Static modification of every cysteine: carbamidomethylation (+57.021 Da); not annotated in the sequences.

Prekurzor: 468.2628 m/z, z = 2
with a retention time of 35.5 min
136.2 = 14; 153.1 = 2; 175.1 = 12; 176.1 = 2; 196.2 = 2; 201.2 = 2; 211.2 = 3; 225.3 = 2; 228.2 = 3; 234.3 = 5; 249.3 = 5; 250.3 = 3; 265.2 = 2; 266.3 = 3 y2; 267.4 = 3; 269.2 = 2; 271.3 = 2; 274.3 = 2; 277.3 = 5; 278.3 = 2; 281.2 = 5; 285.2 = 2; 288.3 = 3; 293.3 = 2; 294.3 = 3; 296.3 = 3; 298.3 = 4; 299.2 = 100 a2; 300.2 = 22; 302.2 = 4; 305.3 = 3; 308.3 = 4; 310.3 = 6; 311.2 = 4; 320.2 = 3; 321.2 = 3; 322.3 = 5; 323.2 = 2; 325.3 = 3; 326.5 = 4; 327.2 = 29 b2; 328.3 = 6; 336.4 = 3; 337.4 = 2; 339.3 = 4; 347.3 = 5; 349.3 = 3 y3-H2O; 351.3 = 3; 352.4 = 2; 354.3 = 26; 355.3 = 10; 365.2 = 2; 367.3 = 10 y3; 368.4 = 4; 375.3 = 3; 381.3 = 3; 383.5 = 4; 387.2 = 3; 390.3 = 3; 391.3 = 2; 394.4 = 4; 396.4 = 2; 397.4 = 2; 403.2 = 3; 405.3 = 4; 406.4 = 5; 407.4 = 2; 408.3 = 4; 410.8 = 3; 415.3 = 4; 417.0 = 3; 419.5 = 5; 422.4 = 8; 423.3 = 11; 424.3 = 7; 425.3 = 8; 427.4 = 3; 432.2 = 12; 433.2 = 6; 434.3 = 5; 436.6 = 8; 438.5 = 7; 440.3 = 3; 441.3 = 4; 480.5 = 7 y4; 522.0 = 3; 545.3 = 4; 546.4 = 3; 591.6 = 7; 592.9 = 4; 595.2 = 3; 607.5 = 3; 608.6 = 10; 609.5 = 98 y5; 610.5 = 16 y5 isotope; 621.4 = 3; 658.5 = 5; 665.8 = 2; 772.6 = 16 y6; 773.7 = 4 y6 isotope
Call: YYELTIK[Label:13C(6)] (prob. 0.99)
Modified residues: a heavy SILAC label on K7
Precursor error: +0.4 ppm
Matched intensity: 41%
Bonds covered: 5 of 6
Taxon: Saccharomyces cerevisiae
Neutral mass: 934.511 Da

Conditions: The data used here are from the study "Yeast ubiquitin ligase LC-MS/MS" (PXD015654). Sample origin: Saccharomyces cerevisiae. Recorded for this sample: material: cells; medium: synthetic complete medium (SILAC light/heavy); time: early logarithmic phase. Proteolytic enzyme: trypsin. Fragmentation: CID; instrument: LTQ Orbitrap Velos. Fragment masses are of low resolution, good to about 0.5 m/z.